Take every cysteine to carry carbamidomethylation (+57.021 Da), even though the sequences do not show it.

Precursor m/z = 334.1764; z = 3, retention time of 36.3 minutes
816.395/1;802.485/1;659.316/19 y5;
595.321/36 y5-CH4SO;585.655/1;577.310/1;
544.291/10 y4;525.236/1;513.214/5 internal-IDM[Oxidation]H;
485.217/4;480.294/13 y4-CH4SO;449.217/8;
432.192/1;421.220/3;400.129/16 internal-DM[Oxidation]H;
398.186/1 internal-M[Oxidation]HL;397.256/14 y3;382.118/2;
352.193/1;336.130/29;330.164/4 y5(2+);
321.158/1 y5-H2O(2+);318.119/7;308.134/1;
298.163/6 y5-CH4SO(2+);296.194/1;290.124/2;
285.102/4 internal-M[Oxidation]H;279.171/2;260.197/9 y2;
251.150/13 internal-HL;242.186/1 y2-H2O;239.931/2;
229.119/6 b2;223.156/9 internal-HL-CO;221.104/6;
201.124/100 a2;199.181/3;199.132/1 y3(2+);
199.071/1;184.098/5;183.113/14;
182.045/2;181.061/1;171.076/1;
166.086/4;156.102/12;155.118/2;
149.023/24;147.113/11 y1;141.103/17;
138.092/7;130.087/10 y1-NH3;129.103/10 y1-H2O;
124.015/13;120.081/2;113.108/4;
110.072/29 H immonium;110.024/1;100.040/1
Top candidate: DLIDM[Oxidation]HLK
Confidence in the match: 0.99
Alternative assignments: none in contention
Mods: oxidation on M5 | Theoretical neutral mass: 999.5059 Da | Explained intensity: 63% | Bonds covered: 6 of 7 | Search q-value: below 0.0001 | Residues the ladder does not order: D1-L2

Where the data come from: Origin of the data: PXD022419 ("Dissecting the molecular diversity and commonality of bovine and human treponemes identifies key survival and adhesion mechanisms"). The sample: material: cell pellet. The proteins underwent trypsin digestion. Data were collected on Q Exactive.